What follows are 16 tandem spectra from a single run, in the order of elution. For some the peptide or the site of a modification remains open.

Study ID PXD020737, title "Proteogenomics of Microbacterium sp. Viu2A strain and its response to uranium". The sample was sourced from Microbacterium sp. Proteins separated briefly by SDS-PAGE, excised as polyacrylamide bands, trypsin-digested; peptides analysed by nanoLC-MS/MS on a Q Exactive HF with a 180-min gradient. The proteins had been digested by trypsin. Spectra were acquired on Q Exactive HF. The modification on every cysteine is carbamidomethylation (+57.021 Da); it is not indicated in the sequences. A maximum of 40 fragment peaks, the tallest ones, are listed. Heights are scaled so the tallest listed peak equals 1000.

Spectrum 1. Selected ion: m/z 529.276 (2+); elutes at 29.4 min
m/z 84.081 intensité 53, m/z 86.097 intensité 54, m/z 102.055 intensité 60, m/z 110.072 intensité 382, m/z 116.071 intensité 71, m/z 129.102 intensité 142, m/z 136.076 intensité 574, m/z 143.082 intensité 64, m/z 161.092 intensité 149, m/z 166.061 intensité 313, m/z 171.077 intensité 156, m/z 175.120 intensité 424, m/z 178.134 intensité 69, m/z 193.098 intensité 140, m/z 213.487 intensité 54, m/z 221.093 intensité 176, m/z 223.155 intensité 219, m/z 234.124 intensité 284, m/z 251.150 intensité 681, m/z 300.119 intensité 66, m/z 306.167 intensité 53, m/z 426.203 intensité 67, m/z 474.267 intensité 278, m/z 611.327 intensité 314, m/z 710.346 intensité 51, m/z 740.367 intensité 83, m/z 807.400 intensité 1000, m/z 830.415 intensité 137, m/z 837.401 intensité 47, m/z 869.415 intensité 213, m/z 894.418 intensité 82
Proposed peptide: LHPTAFTDR
Certainty: 0.90
Modified residues: none | Formula: C47H72N14O14 | Calculated monoisotopic mass: 1056.5352 Da | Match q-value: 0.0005 | Precursor neutral mass: 1056.537 Da
Peak labels:
m/z 84.081 intensité 53 = ?, m/z 86.097 intensité 54 = L/I immonium, m/z 102.055 intensité 60 = ?, m/z 110.072 intensité 382 = H immonium, m/z 116.071 intensité 71 = ?, m/z 129.102 intensité 142 = ?, m/z 136.076 intensité 574 = ?, m/z 143.082 intensité 64 = ?, m/z 161.092 intensité 149 = ?, m/z 166.061 intensité 313 = ?, m/z 171.077 intensité 156 = ?, m/z 175.120 intensité 424 = y1, m/z 178.134 intensité 69 = ?, m/z 193.098 intensité 140 = ?, m/z 213.487 intensité 54 = ?, m/z 221.093 intensité 176 = ?, m/z 223.155 intensité 219 = a2, m/z 234.124 intensité 284 = ?, m/z 251.150 intensité 681 = b2, m/z 300.119 intensité 66 = ?, m/z 306.167 intensité 53 = ?, m/z 426.203 intensité 67 = ?, m/z 474.267 intensité 278 = ?, m/z 611.327 intensité 314 = ?, m/z 710.346 intensité 51 = y6, m/z 740.367 intensité 83 = ?, m/z 807.400 intensité 1000 = y7, m/z 830.415 intensité 137 = ?, m/z 837.401 intensité 47 = ?, m/z 869.415 intensité 213 = ?, m/z 894.418 intensité 82 = ?

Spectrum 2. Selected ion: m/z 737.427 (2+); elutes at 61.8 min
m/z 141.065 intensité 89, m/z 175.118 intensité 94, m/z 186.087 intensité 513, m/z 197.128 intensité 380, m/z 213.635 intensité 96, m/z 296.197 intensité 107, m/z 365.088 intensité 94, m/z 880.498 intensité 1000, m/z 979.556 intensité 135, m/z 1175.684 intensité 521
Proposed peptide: ANLPVVPIGHVTTR
Certainty: 0.90
Modified residues: none | Formula: C66H112N20O18 | Calculated monoisotopic mass: 1472.8463 Da | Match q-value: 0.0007 | Precursor neutral mass: 1472.839 Da
Peak labels:
m/z 141.065 intensité 89 = ?, m/z 175.118 intensité 94 = y1, m/z 186.087 intensité 513 = b2, m/z 197.128 intensité 380 = internal PV, m/z 213.635 intensité 96 = ?, m/z 296.197 intensité 107 = internal PVV, m/z 365.088 intensité 94 = ?, m/z 880.498 intensité 1000 = y8, m/z 979.556 intensité 135 = y9, m/z 1175.684 intensité 521 = y11

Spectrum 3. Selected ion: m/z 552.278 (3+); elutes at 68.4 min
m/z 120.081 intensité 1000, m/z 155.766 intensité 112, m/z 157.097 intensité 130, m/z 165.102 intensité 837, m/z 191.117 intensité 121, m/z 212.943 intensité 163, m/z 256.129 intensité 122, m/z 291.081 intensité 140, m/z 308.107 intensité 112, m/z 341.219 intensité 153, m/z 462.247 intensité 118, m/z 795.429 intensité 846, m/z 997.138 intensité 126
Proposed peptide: FCPSPTGLPHVGMVR
Certainty: 0.60
Lower-ranked matches: none of these, probability 0.40
Precursor neutral mass: 1653.812 Da
Peak labels:
m/z 120.081 intensité 1000 = F immonium, m/z 155.766 intensité 112 = ?, m/z 157.097 intensité 130 = internal VG, m/z 165.102 intensité 837 = ?, m/z 191.117 intensité 121 = ?, m/z 212.943 intensité 163 = ?, m/z 256.129 intensité 122 = internal PTG, m/z 291.081 intensité 140 = ?, m/z 308.107 intensité 112 = b2, m/z 341.219 intensité 153 = ?, m/z 462.247 intensité 118 = y4, m/z 795.429 intensité 846 = y7, m/z 997.138 intensité 126 = ?

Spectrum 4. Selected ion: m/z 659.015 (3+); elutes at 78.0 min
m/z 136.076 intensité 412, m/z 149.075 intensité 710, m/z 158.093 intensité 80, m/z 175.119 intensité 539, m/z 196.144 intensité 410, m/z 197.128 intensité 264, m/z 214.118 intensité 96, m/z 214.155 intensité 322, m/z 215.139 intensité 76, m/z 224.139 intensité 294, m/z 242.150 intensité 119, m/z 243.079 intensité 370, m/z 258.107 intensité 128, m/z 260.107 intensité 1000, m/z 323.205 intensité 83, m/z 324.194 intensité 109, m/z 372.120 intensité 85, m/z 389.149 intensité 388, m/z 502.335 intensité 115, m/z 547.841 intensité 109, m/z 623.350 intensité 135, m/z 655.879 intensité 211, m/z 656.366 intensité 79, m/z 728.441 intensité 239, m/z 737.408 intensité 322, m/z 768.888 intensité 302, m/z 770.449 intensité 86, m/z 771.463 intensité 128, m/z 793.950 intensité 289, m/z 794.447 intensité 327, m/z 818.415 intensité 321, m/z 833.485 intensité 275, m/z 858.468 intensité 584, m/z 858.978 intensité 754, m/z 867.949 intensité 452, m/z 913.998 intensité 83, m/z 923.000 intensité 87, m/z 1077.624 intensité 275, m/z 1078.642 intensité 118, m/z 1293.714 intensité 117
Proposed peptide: MQELYSEPIRPELITR
Certainty: 0.99
Modified residues: none | Formula: C87H143N23O27S | Calculated monoisotopic mass: 1974.0244 Da | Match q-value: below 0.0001 | Precursor neutral mass: 1974.023 Da
Peak labels:
m/z 136.076 intensité 412 = Y immonium, m/z 149.075 intensité 710 = ?, m/z 158.093 intensité 80 = y1-NH3, m/z 175.119 intensité 539 = y1, m/z 196.144 intensité 410 = ?, m/z 197.128 intensité 264 = internal IT-H2O, m/z 214.118 intensité 96 = ?, m/z 214.155 intensité 322 = ?, m/z 215.139 intensité 76 = internal IT, m/z 224.139 intensité 294 = ?, m/z 242.150 intensité 119 = ?, m/z 243.079 intensité 370 = b2-NH3, m/z 258.107 intensité 128 = internal QE, m/z 260.107 intensité 1000 = b2, m/z 323.205 intensité 83 = ?, m/z 324.194 intensité 109 = ?, m/z 372.120 intensité 85 = b3-NH3, m/z 389.149 intensité 388 = b3, m/z 502.335 intensité 115 = y4, m/z 547.841 intensité 109 = y9(2+), m/z 623.350 intensité 135 = ?, m/z 655.879 intensité 211 = y11(2+), m/z 656.366 intensité 79 = ?, m/z 728.441 intensité 239 = ?, m/z 737.408 intensité 322 = y12(2+), m/z 768.888 intensité 302 = ?, m/z 770.449 intensité 86 = ?, m/z 771.463 intensité 128 = ?, m/z 793.950 intensité 289 = y13(2+), m/z 794.447 intensité 327 = y13(2+) iso1, m/z 818.415 intensité 321 = ?, m/z 833.485 intensité 275 = ?, m/z 858.468 intensité 584 = y14(2+), m/z 858.978 intensité 754 = ?, m/z 867.949 intensité 452 = ?, m/z 913.998 intensité 83 = ?, m/z 923.000 intensité 87 = ?, m/z 1077.624 intensité 275 = ?, m/z 1078.642 intensité 118 = ?, m/z 1293.714 intensité 117 = y11-NH3

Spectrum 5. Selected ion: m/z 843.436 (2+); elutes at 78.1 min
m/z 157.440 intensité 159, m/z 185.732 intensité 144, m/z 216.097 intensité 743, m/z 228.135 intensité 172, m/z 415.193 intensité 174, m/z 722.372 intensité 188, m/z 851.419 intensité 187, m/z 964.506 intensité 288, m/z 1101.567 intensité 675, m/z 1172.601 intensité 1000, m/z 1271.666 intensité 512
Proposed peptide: NTAQVAHLESFLAER
Certainty: 0.90
Modified residues: none | Formula: C73H116N22O24 | Calculated monoisotopic mass: 1684.8533 Da | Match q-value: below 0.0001 | Precursor neutral mass: 1684.857 Da
Peak labels:
m/z 157.440 intensité 159 = ?, m/z 185.732 intensité 144 = ?, m/z 216.097 intensité 743 = b2, m/z 228.135 intensité 172 = internal QV, m/z 415.193 intensité 174 = b4, m/z 722.372 intensité 188 = ?, m/z 851.419 intensité 187 = y7, m/z 964.506 intensité 288 = y8, m/z 1101.567 intensité 675 = y9, m/z 1172.601 intensité 1000 = y10, m/z 1271.666 intensité 512 = y11

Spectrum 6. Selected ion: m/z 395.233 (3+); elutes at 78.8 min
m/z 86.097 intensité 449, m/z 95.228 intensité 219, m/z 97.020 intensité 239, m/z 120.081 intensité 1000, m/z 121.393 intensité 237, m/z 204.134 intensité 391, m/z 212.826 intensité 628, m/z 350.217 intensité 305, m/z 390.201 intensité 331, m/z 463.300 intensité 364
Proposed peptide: HLVLLAFGEGK
Certainty: 0.90
Modified residues: none | Formula: C56H90N14O14 | Calculated monoisotopic mass: 1182.6761 Da | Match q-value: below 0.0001 | Protein: Glucosamine-6-phosphate deaminase (nagB, A0ACD4B915) | Precursor neutral mass: 1182.677 Da
Peak labels:
m/z 86.097 intensité 449 = L/I immonium, m/z 95.228 intensité 219 = ?, m/z 97.020 intensité 239 = ?, m/z 120.081 intensité 1000 = F immonium, m/z 121.393 intensité 237 = ?, m/z 204.134 intensité 391 = y2, m/z 212.826 intensité 628 = ?, m/z 350.217 intensité 305 = b3, m/z 390.201 intensité 331 = y4, m/z 463.300 intensité 364 = b4

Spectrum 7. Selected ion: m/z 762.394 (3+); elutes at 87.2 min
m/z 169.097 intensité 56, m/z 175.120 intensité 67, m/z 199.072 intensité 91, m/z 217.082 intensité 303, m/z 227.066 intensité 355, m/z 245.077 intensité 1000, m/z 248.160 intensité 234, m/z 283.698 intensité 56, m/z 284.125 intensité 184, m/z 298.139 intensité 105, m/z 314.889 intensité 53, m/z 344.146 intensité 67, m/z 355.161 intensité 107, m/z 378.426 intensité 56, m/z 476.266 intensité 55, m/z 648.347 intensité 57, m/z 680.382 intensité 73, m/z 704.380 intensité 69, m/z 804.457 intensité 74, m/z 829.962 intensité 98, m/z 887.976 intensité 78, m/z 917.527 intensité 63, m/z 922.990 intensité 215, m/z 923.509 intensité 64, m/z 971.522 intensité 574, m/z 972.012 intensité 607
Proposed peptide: EDVPADAVEKEREIVTEISR
Certainty: 0.90
Modified residues: none | Formula: C96H161N27O37 | Calculated monoisotopic mass: 2284.1547 Da | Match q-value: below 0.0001 | Protein: Translation elongation factor Ts (tsf, A0ACD4B1G6) | Precursor neutral mass: 2284.160 Da
Peak labels:
m/z 169.097 intensité 56 = internal PA, m/z 175.120 intensité 67 = y1, m/z 199.072 intensité 91 = ?, m/z 217.082 intensité 303 = a2, m/z 227.066 intensité 355 = b2-H2O, m/z 245.077 intensité 1000 = b2, m/z 248.160 intensité 234 = ?, m/z 283.698 intensité 56 = ?, m/z 284.125 intensité 184 = internal PAD, m/z 298.139 intensité 105 = ?, m/z 314.889 intensité 53 = ?, m/z 344.146 intensité 67 = b3, m/z 355.161 intensité 107 = internal PADA, m/z 378.426 intensité 56 = ?, m/z 476.266 intensité 55 = ?, m/z 648.347 intensité 57 = ?, m/z 680.382 intensité 73 = y11(2+), m/z 704.380 intensité 69 = y6, m/z 804.457 intensité 74 = ?, m/z 829.962 intensité 98 = y14(2+), m/z 887.976 intensité 78 = ?, m/z 917.527 intensité 63 = ?, m/z 922.990 intensité 215 = y16(2+), m/z 923.509 intensité 64 = ?, m/z 971.522 intensité 574 = y17(2+), m/z 972.012 intensité 607 = ?

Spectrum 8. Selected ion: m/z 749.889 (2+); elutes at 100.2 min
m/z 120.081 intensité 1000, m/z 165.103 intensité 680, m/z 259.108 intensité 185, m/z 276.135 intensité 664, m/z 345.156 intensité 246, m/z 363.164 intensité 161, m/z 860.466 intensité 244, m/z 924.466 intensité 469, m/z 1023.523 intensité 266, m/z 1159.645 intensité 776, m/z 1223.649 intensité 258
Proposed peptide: FQSLVEM[+15.9949]GLGFVR
Certainty: 0.90
Modified residues: oxidation on M7 | Formula: C68H107N17O19S | Calculated monoisotopic mass: 1497.7650 Da | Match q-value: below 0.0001 | Protein: ATP synthase subunit a (atpB, A0AAD3X6T8) | Precursor neutral mass: 1497.763 Da
Peak labels:
m/z 120.081 intensité 1000 = F immonium, m/z 165.103 intensité 680 = ?, m/z 259.108 intensité 185 = b2-NH3, m/z 276.135 intensité 664 = b2, m/z 345.156 intensité 246 = b3-H2O, m/z 363.164 intensité 161 = b3, m/z 860.466 intensité 244 = y8-CH4SO, m/z 924.466 intensité 469 = y8, m/z 1023.523 intensité 266 = y9, m/z 1159.645 intensité 776 = y11-CH4SO, m/z 1223.649 intensité 258 = y11

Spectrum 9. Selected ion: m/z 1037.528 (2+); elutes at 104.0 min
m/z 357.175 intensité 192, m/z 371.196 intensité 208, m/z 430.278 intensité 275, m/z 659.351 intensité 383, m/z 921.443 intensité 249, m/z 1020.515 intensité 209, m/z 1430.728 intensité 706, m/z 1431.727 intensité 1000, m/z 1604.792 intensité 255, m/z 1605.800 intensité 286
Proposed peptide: IAGEVSSPVDVVFDGGDAALR
Certainty: 0.90
Modified residues: none | Formula: C90H144N24O32 | Calculated monoisotopic mass: 2073.0378 Da | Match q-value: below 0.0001 | Protein: Leucine--tRNA ligase (leuS, A0A4Y4B777) | Precursor neutral mass: 2073.041 Da
Peak labels:
m/z 357.175 intensité 192 = internal AGEV, m/z 371.196 intensité 208 = b4, m/z 430.278 intensité 275 = y4, m/z 659.351 intensité 383 = y7, m/z 921.443 intensité 249 = y9, m/z 1020.515 intensité 209 = y10, m/z 1430.728 intensité 706 = y14, m/z 1431.727 intensité 1000 = y14 iso1, m/z 1604.792 intensité 255 = y16, m/z 1605.800 intensité 286 = y16 iso1

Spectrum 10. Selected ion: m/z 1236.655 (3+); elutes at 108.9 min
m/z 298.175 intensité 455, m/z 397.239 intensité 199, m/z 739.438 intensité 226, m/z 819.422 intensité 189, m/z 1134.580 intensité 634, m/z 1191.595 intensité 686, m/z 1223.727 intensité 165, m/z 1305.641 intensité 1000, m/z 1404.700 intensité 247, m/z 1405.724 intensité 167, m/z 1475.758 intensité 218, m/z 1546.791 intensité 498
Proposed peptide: TPVVASALIGASRPEQLDENIAAVNGPAFTTEELAR
Certainty: 0.90
Modified residues: none | Formula: C161H263N45O55 | Calculated monoisotopic mass: 3706.9166 Da | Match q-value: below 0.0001 | Protein: L-glyceraldehyde 3-phosphate reductase (mgrA, A0ACD4B2X3) | Precursor neutral mass: 3706.943 Da
Peak labels:
m/z 298.175 intensité 455 = b3, m/z 397.239 intensité 199 = b4, m/z 739.438 intensité 226 = b8, m/z 819.422 intensité 189 = y7, m/z 1134.580 intensité 634 = y10, m/z 1191.595 intensité 686 = y11, m/z 1223.727 intensité 165 = b13, m/z 1305.641 intensité 1000 = y12, m/z 1404.700 intensité 247 = y13, m/z 1405.724 intensité 167 = ?, m/z 1475.758 intensité 218 = y14, m/z 1546.791 intensité 498 = y15

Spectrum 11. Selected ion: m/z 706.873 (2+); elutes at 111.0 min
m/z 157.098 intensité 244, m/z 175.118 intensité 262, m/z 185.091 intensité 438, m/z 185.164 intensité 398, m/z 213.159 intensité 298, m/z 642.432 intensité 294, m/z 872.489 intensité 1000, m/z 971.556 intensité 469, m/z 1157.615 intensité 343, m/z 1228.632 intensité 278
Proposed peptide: SPADAVDDLGALLR
Certainty: 0.90
Modified residues: none | Formula: C60H101N17O22 | Calculated monoisotopic mass: 1411.7307 Da | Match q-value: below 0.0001 | Precursor neutral mass: 1411.731 Da
Peak labels:
m/z 157.098 intensité 244 = a2, m/z 175.118 intensité 262 = y1, m/z 185.091 intensité 438 = b2, m/z 185.164 intensité 398 = ?, m/z 213.159 intensité 298 = ?, m/z 642.432 intensité 294 = y6, m/z 872.489 intensité 1000 = y8, m/z 971.556 intensité 469 = y9, m/z 1157.615 intensité 343 = y11, m/z 1228.632 intensité 278 = y12

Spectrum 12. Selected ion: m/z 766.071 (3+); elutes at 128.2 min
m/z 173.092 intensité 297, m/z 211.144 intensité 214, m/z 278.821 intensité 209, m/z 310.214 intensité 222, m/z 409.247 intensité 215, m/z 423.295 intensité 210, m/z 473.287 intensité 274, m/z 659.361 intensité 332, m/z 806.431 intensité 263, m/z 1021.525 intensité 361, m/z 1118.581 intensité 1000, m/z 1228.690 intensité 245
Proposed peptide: AEPTPIVLLDEPGGTFWQGLR
Certainty: 0.90
Modified residues: none | Formula: C106H162N26O31 | Calculated monoisotopic mass: 2295.1899 Da | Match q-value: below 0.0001 | Precursor neutral mass: 2295.191 Da
Peak labels:
m/z 173.092 intensité 297 = a2, m/z 211.144 intensité 214 = internal PI, m/z 278.821 intensité 209 = ?, m/z 310.214 intensité 222 = internal PIV, m/z 409.247 intensité 215 = internal PTPI, m/z 423.295 intensité 210 = internal PIVL, m/z 473.287 intensité 274 = y4, m/z 659.361 intensité 332 = y5, m/z 806.431 intensité 263 = y6, m/z 1021.525 intensité 361 = y9, m/z 1118.581 intensité 1000 = y10, m/z 1228.690 intensité 245 = ?

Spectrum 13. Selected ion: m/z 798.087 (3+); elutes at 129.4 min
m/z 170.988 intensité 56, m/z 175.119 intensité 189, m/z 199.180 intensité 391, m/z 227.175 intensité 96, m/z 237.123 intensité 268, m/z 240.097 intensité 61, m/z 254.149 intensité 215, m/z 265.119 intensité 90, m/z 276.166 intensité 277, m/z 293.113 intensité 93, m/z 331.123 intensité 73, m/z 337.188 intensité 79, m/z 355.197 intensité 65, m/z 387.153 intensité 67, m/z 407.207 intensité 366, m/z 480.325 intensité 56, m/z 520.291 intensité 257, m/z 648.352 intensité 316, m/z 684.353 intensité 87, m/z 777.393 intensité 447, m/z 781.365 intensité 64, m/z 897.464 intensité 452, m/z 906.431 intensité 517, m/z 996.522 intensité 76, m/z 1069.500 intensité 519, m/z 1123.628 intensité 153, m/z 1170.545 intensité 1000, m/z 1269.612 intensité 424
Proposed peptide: LLPGVTLSENVVTYEEQIMTR
Certainty: 0.99
Modified residues: none | Formula: C105H174N26O35S | Calculated monoisotopic mass: 2391.2356 Da | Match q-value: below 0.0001 | Protein: Dihydrolipoyl dehydrogenase (lpdA, A0ACD4B9U1) | Precursor neutral mass: 2391.239 Da
Peak labels:
m/z 170.988 intensité 56 = ?, m/z 175.119 intensité 189 = y1, m/z 199.180 intensité 391 = a2, m/z 227.175 intensité 96 = b2, m/z 237.123 intensité 268 = internal TY-CO, m/z 240.097 intensité 61 = ?, m/z 254.149 intensité 215 = internal PGV, m/z 265.119 intensité 90 = internal TY, m/z 276.166 intensité 277 = y2, m/z 293.113 intensité 93 = internal YE, m/z 331.123 intensité 73 = internal SEN, m/z 337.188 intensité 79 = ?, m/z 355.197 intensité 65 = internal PGVT, m/z 387.153 intensité 67 = internal EEQ, m/z 407.207 intensité 366 = y3, m/z 480.325 intensité 56 = ?, m/z 520.291 intensité 257 = y4, m/z 648.352 intensité 316 = y5, m/z 684.353 intensité 87 = ?, m/z 777.393 intensité 447 = y6, m/z 781.365 intensité 64 = ?, m/z 897.464 intensité 452 = ?, m/z 906.431 intensité 517 = y7, m/z 996.522 intensité 76 = ?, m/z 1069.500 intensité 519 = y8, m/z 1123.628 intensité 153 = b11, m/z 1170.545 intensité 1000 = y9, m/z 1269.612 intensité 424 = y10

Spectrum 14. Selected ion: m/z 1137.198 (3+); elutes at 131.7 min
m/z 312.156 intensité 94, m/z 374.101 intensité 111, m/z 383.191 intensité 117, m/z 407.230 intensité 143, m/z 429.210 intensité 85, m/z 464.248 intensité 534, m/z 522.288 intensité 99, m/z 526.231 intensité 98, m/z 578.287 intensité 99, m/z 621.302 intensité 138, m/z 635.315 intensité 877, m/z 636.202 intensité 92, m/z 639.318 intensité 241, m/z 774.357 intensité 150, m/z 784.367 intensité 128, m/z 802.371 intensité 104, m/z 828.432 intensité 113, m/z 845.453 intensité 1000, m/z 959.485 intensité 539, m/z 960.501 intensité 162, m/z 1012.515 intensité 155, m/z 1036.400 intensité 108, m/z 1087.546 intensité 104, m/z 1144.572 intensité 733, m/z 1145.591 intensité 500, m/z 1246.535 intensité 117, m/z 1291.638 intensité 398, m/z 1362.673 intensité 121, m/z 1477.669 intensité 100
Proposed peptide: LGYSAFYPLPDVAFEDM[+15.9949]DAFGQNPIGNGPYK
Certainty: 0.90
Modified residues: oxidation on M17 | Formula: C158H221N35O48S | Calculated monoisotopic mass: 3408.5649 Da | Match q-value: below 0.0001 | Precursor neutral mass: 3408.572 Da
Peak labels:
m/z 312.156 intensité 94 = internal PDV, m/z 374.101 intensité 111 = ?, m/z 383.191 intensité 117 = internal PDVA, m/z 407.230 intensité 143 = y3, m/z 429.210 intensité 85 = ?, m/z 464.248 intensité 534 = y4, m/z 522.288 intensité 99 = internal PLPDV, m/z 526.231 intensité 98 = ?, m/z 578.287 intensité 99 = y5, m/z 621.302 intensité 138 = b6-H2O, m/z 635.315 intensité 877 = y6, m/z 636.202 intensité 92 = ?, m/z 639.318 intensité 241 = b6, m/z 774.357 intensité 150 = ?, m/z 784.367 intensité 128 = b7-H2O, m/z 802.371 intensité 104 = b7, m/z 828.432 intensité 113 = y8-NH3, m/z 845.453 intensité 1000 = y8, m/z 959.485 intensité 539 = y9, m/z 960.501 intensité 162 = ?, m/z 1012.515 intensité 155 = b9, m/z 1036.400 intensité 108 = ?, m/z 1087.546 intensité 104 = y10, m/z 1144.572 intensité 733 = y11, m/z 1145.591 intensité 500 = ?, m/z 1246.535 intensité 117 = ?, m/z 1291.638 intensité 398 = y12, m/z 1362.673 intensité 121 = y13, m/z 1477.669 intensité 100 = ?

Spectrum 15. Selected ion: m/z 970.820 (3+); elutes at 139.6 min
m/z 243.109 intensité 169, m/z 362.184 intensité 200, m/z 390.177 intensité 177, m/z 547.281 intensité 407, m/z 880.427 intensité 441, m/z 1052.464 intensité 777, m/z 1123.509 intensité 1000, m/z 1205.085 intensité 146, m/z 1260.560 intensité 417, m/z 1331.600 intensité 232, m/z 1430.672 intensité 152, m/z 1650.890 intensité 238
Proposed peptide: GANFIGVHELLDTIVAHAGDFADTAAER
Certainty: 0.90
Modified residues: none | Formula: C128H196N36O42 | Calculated monoisotopic mass: 2909.4308 Da | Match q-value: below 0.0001 | Protein: DNA starvation/stationary phase protection protein (NMQ05_09340, A0ACD4B1F5) | Precursor neutral mass: 2909.438 Da
Peak labels:
m/z 243.109 intensité 169 = b3, m/z 362.184 intensité 200 = a4, m/z 390.177 intensité 177 = b4, m/z 547.281 intensité 407 = y5, m/z 880.427 intensité 441 = y8, m/z 1052.464 intensité 777 = y10, m/z 1123.509 intensité 1000 = y11, m/z 1205.085 intensité 146 = ?, m/z 1260.560 intensité 417 = y12, m/z 1331.600 intensité 232 = y13, m/z 1430.672 intensité 152 = y14, m/z 1650.890 intensité 238 = b16

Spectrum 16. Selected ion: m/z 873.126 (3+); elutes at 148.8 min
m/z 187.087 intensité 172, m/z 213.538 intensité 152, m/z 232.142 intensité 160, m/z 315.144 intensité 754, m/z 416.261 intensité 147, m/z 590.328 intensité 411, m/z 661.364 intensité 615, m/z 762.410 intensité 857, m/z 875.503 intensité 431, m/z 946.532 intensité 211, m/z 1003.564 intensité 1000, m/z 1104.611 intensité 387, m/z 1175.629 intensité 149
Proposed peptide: GAWLSGASSALGELAAATGALTASSALGR
Certainty: 0.90
Modified residues: none | Formula: C112H185N33O39 | Calculated monoisotopic mass: 2616.3507 Da | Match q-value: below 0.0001 | Precursor neutral mass: 2616.356 Da
Peak labels:
m/z 187.087 intensité 172 = ?, m/z 213.538 intensité 152 = ?, m/z 232.142 intensité 160 = y2, m/z 315.144 intensité 754 = b3, m/z 416.261 intensité 147 = y4, m/z 590.328 intensité 411 = y6, m/z 661.364 intensité 615 = y7, m/z 762.410 intensité 857 = y8, m/z 875.503 intensité 431 = y9, m/z 946.532 intensité 211 = y10, m/z 1003.564 intensité 1000 = y11, m/z 1104.611 intensité 387 = y12, m/z 1175.629 intensité 149 = y13